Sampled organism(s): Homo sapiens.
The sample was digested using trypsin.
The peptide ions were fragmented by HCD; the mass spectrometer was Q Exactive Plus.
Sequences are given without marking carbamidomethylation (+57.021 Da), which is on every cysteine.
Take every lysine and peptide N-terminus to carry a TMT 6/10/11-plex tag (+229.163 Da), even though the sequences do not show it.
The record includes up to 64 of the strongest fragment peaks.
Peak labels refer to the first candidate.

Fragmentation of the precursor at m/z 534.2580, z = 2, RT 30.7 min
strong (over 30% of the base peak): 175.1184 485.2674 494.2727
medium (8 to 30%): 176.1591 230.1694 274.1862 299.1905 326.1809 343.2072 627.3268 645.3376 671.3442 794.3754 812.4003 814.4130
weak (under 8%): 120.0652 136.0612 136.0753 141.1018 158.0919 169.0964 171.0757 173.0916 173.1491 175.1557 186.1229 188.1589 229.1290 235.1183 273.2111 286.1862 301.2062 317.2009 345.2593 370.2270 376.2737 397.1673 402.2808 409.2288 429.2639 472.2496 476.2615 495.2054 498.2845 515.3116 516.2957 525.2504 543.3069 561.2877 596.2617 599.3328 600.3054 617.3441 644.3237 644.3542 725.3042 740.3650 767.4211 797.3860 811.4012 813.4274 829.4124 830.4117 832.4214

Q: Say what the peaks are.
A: 175.1184 (y1 +R); 343.2072 (y3 +PA); 472.2496 (y4 +E); 600.3054 (y5 +Q); 671.3442 (y6 +A); 397.1673 (b1 +S(ph)); 596.2617 (b3 +AQ); 725.3042 (b4 +E); 158.0919 (y1-NH3); 229.1290 (y2-NH3); 326.1809 (y3-NH3); 370.2270 (b2-H3PO4); 498.2845 (b3-H3PO4); 627.3268 (b4-H3PO4); 485.2674 (precursor-H3PO4^2); 525.2504 (precursor-H2O^2); 230.1694 (whole tag)

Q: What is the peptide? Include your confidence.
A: S(ph)AQEPAR
How sure: 0.99

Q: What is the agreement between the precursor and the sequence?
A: m/z (calc) = 534.2578; error = +0.3 ppm.

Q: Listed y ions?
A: y1, y3, y4, y5 and y6.

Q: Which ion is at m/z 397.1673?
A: The identity of the m/z 397.1673 peak is b1: the first residue (S), charge 1+.

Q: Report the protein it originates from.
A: DnaJ homolog subfamily B member 1 (DNAJB1, P25685), residues 151 to 157.